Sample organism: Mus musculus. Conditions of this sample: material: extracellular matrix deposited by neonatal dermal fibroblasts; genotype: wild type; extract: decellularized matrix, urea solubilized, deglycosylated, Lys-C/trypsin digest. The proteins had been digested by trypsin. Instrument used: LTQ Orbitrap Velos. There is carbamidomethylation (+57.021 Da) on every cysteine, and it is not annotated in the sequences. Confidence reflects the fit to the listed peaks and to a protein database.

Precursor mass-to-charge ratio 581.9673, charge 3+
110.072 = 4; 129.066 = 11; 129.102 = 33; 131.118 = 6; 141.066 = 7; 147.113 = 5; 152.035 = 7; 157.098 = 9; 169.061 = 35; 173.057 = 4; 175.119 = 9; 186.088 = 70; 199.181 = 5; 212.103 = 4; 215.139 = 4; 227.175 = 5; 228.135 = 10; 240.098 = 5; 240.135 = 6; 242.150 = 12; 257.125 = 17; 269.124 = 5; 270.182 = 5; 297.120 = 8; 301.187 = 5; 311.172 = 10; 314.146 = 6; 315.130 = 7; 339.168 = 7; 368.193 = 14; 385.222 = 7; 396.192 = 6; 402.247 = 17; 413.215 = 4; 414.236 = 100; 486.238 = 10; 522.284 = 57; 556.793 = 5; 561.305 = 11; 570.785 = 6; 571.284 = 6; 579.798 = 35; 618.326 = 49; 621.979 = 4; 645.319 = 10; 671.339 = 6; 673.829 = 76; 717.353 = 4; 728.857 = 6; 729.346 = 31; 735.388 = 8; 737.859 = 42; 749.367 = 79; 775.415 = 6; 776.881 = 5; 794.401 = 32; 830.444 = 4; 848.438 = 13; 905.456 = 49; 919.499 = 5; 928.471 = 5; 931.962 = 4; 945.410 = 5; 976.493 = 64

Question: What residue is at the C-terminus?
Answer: Arginine (R)

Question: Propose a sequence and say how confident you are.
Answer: GVLQGMN[Deamidated]GRLAEDVQR
Est. probability: 99%
Could also be: n/a

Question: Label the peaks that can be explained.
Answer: {"y1": 175.119, "y3": 402.247, "y6": 717.353, "y7": 830.444, "y9++": 522.284, "y10++": 579.798, "y11++": 645.319, "y12++": 673.829, "y13++": 737.859, "y14++": 794.401, "b2": 157.098, "b3": 270.182, "y3-NH3": 385.222, "y10-NH3++": 571.284, "y13-H2O++": 728.857, "y13-NH3++": 729.346, "b15-NH3++": 776.881, "a2": 129.102}

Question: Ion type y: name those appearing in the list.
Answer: y1, y3, y6, y7, y9, y10, y11, y12, y13 and y14.

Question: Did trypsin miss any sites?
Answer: missed=1; after R9.

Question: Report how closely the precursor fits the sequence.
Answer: m/z calculated: 581.9651. Resulting error: +3.8 ppm.